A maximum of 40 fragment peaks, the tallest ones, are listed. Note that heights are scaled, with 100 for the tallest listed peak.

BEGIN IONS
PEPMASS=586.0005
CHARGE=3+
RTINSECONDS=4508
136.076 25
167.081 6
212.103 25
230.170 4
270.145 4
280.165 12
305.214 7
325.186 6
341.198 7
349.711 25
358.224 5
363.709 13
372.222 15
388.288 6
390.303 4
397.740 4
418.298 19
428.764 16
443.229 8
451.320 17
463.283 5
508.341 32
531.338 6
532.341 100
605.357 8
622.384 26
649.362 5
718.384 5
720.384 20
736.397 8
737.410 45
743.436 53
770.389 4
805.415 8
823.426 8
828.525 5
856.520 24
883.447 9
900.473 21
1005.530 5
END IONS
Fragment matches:
y1	451.320
y2	508.341
y3	622.384
y4	737.410
y5	900.473
b1	418.298
b2	532.341
b4	743.436
b5	856.520
y3-NH3	605.357
y4-NH3	720.384
y5-NH3	883.447
a1	390.303
a5	828.525
NP internal	212.103
PNL internal	325.186
immonium Y	136.076
tag ion	305.214
Suggested sequence: [TMTpro]-LNPNLYDNGK[TMTpro]
Certainty: confident, 99%
Mods: a TMTpro tag on the N-terminus and a TMTpro tag on K10
Formula: C66[13C]14H128N16[15N]4O23
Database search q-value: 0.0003
Source protein: (E3-independent) E2 ubiquitin-conjugating enzyme (UBE2O, Q9C0C9)
Protein positions: 1029-1038
Observed mass: 1754.980 Da
Order not shown by the fragments: P3-N4

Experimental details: Sample source (organism): Homo sapiens. Sample details: strain: GSC456; material: glioblastoma stem cells; health: glioblastoma; fraction: 04. Protease used: trypsin. Setup: Orbitrap Fusion Lumos, HCD.